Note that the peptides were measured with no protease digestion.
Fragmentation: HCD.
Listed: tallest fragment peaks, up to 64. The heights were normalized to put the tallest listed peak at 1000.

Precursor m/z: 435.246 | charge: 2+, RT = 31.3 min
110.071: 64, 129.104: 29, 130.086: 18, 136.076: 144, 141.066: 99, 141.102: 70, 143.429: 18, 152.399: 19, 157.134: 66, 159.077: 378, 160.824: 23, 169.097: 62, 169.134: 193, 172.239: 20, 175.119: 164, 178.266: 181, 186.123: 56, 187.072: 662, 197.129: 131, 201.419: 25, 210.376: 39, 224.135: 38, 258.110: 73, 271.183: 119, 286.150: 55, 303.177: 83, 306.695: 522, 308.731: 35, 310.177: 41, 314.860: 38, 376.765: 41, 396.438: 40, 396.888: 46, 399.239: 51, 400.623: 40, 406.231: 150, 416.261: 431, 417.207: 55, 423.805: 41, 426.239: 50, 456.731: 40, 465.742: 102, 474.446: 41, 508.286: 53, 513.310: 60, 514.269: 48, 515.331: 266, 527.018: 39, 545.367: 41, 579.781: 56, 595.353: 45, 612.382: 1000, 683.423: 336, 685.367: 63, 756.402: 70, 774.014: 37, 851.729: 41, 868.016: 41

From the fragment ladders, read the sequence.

For precursor m/z 435.246 and charge 2+: neutral mass 868.477 Da.

y series, read from the C-terminus, starting from water plus a proton (19.018):
y1 175.119: +156.101 = R
y2 303.177: +128.058 = Q
y3 416.261: +113.084 = L/I
y4 515.331: +99.070 = V
y5 612.382: +97.051 = P
y6 683.423: +71.041 = A
MH+ - last y ion: 186.06 = a gap that could be W, or A + D, or E + G

b series, read from the N-terminus, beginning at a proton (1.007):
b(n) 187.072: +186.065 = a gap that could be W, or A + D, or E + G
b(n) 258.110: +71.038 = A

These steps get as far as <186.065>APVLQR, leaving the gaps open. Mass does not tell L from I, so L stands for either.

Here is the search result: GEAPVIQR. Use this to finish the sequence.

The gap of 186.065 is GE, calculated 186.064.
Peptide mass: 868.477 Da (calculated).

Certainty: 0.99
Fragment ions: 141.102 internal AP-CO; 159.077 a2; 169.097 internal AP; 169.134 internal PV-CO; 175.119 y1; 187.072 b2; 197.129 internal PV; 258.110 b3; 286.150 y2-NH3; 303.177 y2; 306.695 y5++; 399.239 y3-NH3; 416.261 y3; 426.239 precursor-H2O++; 515.331 y4; 595.353 y5-NH3; 612.382 y5; 683.423 y6